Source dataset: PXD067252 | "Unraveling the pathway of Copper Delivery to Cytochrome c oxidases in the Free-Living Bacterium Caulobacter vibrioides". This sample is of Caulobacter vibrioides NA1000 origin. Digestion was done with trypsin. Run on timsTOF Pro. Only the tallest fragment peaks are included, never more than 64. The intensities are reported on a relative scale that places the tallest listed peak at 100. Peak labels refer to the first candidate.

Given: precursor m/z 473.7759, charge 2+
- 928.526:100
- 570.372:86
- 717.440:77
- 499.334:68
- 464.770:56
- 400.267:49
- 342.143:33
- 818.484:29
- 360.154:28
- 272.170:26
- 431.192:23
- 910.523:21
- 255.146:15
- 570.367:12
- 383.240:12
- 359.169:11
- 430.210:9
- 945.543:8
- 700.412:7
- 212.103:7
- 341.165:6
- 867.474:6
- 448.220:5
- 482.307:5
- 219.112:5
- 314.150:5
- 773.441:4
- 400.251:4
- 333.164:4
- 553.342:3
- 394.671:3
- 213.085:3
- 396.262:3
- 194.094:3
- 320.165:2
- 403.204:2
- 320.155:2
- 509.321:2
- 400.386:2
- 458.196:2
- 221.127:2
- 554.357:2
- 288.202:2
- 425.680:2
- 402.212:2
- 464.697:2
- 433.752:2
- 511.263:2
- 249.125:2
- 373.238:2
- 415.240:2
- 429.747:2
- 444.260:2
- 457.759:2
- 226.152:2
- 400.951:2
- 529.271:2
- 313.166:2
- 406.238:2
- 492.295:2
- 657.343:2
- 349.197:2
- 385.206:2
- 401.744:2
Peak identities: 272.170: y2 +PR, 400.267: y3 +K, 499.334: y4 +V, 570.372: y5 +A, 717.440: y6 +F, 818.484: y7 +T, 448.220: b4, 255.146: y2-17, 383.240: y3-17, 482.307: y4-17, 553.342: y5-17, 700.412: y6-17, 212.103: b2-18, 213.085: b2-17, 359.169: b3-18, 360.154: b3-17, 430.210: b4-18, 431.192: b4-17, 529.271: b5-18, 464.770: p-18^2+, 219.112: FA internal, 221.127: TF-28 internal, 249.125: TF internal, 396.262: AVKP internal
Putative peptide: QTFAVKPR
Probability correct: 0.99
Alternatives: nothing close
Formula: C43H71N13O11
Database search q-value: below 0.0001
Precursor neutral mass: 945.537 Da